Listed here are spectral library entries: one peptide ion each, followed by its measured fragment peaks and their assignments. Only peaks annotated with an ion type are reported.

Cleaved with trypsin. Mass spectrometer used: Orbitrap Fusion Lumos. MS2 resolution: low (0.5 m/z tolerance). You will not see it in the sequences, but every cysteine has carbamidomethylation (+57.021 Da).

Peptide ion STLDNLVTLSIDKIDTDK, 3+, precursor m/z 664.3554
peak 129.2 I=463 y1-H2O
peak 147.2 I=345 y1
peak 161.1 I=664 a2
peak 189.1 I=777 b2
peak 363.2 I=327 y3
peak 478.2 I=357 y4
peak 625.3 I=313 y11^2
peak 674.5 I=619 y12^2
peak 743.4 I=354 b7
peak 834.4 I=339 y7
peak 845.8 I=999 y15^2
peak 1034.5 I=476 y9
peak 1248.6 I=384 y11
peak 1249.6 I=359 y11 M+1
Chance of being right: 99%

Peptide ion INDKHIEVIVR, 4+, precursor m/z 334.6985
peak 110.1 I=78 Imm-H
peak 158.1 I=96 y1-NH3
peak 175.1 I=518 y1
peak 228.2 I=50 b2
peak 257.2 I=145 y2-NH3
peak 274.2 I=999 y2
peak 317.2 I=81 b8^3
peak 361.3 I=52 b6^2
peak 387.3 I=205 y3
peak 388.4 I=54 y3 M+1
peak 425.9 I=121 b7^2
peak 486.4 I=53 y4
peak 590.4 I=142 b5-H2O
peak 608.4 I=89 b5
peak 850.5 I=52 b7
Chance of being right: 99%